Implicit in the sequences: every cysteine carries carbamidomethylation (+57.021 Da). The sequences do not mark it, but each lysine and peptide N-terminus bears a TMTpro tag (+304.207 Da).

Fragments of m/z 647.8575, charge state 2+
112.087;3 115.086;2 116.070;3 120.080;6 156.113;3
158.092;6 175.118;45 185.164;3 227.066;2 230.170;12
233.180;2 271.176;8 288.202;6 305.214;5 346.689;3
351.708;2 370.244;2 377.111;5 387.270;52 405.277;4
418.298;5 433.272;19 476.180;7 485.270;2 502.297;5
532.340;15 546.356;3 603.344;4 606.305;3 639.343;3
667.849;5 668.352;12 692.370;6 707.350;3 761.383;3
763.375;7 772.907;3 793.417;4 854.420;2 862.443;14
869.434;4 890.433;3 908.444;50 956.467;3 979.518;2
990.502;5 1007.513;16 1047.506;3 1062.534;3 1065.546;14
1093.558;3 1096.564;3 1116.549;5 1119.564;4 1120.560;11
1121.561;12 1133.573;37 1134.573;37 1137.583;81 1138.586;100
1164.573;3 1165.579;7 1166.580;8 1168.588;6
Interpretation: QVCTDVIR
ID confidence: 99%
Mods: only the fixed ones; Theoretical neutral mass: 1293.7036 Da; Precursor mass error: -2.4 ppm; Share of listed intensity explained: 41%; From protein: Collagen alpha-1(XXI) chain (COL21A1, Q96P44); Protein positions: 795-802; Organism: Homo sapiens; Measured neutral mass: 1293.700 Da; Residues the ladder does not order: none
Peak annotations: {"112.087": "R-NH3 immonium", "158.092": "y1-NH3", "175.118": "y1", "271.176": "y2-NH3", "288.202": "y2", "305.214": "cleaved tag", "370.244": "y3-NH3", "377.111": "int(CTD)", "387.270": "y3", "405.277": "a1", "433.272": "b1", "476.180": "int(VCTD)", "485.270": "y4-NH3", "502.297": "y4", "532.340": "b2", "603.344": "y5", "639.343": "prec-NH3 2+", "692.370": "b3", "763.375": "y6", "793.417": "b4", "862.443": "y7", "890.433": "b5-H2O", "908.444": "b5", "979.518": "a6", "1007.513": "b6"}

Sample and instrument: Sample origin: Homo sapiens. Proteolytic enzyme: trypsin. How were the spectra acquired? On Orbitrap Exploris 480, using HCD.